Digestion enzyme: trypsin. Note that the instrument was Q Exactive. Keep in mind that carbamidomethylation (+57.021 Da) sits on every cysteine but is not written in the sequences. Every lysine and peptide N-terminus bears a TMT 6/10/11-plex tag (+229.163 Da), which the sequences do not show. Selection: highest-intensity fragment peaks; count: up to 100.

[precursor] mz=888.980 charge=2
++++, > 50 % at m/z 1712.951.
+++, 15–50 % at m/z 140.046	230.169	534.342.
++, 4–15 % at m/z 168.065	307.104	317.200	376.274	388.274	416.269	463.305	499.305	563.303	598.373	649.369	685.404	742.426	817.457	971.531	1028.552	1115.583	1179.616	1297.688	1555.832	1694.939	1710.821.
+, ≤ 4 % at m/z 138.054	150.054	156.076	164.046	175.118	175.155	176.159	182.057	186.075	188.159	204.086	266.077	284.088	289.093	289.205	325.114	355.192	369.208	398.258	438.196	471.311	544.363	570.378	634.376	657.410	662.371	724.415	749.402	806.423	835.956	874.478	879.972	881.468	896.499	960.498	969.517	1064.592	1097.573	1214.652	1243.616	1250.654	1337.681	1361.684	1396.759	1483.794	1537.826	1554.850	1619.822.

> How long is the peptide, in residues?
The peptide is 14 residues long.

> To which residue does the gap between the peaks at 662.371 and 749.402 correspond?
Spacing 87.031 -> serine (S), residue mass 87.032.

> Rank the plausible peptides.
SVM(+15.99)VSGPGPADASK
Match confidence: very high, 99%

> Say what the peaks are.
- y1, 376.274
- y2, 463.305
- y3, 534.342
- y4, 649.369
- y6, 817.457
- y7, 874.478
- y8, 971.531
- y9, 1028.552
- y10, 1115.583
- y11, 1214.652
- y12, 1361.684
- b1, 317.200
- b2, 416.269
- b3, 563.303
- b4, 662.371
- b5, 749.402
- b6, 806.423
- b8, 960.498
- b11, 1243.616
- y10-H2O, 1097.573
- y12-CH4SO, 1297.688
- y13-CH4SO, 1396.759
- b2-H2O, 398.258
- b3-CH4SO, 499.305
- b4-CH4SO, 598.373
- b5-CH4SO, 685.404
- b6-CH4SO, 742.426
- b8-CH4SO, 896.499
- b10-CH4SO, 1064.592
- b11-CH4SO, 1179.616
- b12-CH4SO, 1250.654
- b13-CH4SO, 1337.681
- a1, 289.205
- a2, 388.274
- a4, 634.376
- prec-H2O²⁺, 879.972
- int(PGPAD), 438.196
- intact tag, 230.169

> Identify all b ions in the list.
b1, b2, b3, b4, b5, b6, b8 and b11.

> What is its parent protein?
Calponin-homology (CH) domain-containing protein (NEMVEDRAFT_v1g239614, A7RNL3), residues 2769 to 2782.